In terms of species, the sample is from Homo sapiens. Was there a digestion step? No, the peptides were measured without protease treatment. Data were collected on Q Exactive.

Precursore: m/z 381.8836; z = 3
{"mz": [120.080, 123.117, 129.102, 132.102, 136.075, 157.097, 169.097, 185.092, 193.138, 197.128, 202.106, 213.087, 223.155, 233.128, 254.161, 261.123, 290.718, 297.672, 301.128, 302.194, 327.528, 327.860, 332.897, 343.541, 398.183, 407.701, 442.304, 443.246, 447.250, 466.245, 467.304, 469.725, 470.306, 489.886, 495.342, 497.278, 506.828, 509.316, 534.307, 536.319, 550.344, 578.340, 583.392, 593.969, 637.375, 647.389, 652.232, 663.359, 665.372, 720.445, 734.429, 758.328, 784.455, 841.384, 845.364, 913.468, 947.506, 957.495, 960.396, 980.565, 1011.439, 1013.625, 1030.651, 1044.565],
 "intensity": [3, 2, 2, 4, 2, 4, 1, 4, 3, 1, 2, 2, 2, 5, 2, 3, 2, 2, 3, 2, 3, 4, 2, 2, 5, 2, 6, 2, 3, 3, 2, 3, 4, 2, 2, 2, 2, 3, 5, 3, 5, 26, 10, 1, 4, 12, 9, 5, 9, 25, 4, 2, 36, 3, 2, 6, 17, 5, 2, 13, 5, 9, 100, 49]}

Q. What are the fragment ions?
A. 132.10 y1, 136.08 Y immonium, 197.13 b2, 398.18 int(PYH), 470.31 y4-CH4SO, 534.31 y4, 583.39 y5-CH4SO, 647.39 y5, 784.46 y6, 913.47 b7, 947.51 y7, 980.57 y8-CH4SO, 1044.57 y8

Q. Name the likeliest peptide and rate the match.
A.
* VPYHIM(ox)RVL | near certain

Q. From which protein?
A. P2Y purinoceptor 11 (P2RY11, Q96G91), residues 262 to 270.

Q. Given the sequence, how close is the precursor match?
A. With a calculated m/z of 381.8830, the error comes to +1.7 ppm.

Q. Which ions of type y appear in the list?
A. y1, y4, y5, y6, y7 and y8.

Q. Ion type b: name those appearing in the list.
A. b2 and b7.